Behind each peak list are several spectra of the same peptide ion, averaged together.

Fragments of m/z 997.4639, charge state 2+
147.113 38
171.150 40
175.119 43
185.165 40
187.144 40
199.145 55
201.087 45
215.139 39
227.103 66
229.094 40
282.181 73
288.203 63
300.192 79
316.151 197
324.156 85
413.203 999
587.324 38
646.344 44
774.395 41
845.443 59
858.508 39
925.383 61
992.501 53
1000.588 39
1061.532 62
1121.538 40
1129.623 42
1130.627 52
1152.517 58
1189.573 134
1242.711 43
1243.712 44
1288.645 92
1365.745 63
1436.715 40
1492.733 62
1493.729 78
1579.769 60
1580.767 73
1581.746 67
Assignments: 288.203 [y2] | 1130.627 [y11 13C] | 1243.712 [y12 13C] | 1242.711 [y12] | 175.119 [y1] | 1129.623 [y11] | 1000.588 [y10] | 858.508 [y8]
Possible sequences:
1) N[Deamidated]N[Deamidated]MGN[Deamidated]SMLEAAALTGLDLR (confidence 90%)
Calculated mass: 1992.9132 Da | Explained intensity: 11% | Bond coverage: 6 of 18

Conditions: Source organism: Escherichia coli. Fragmentation: HCD.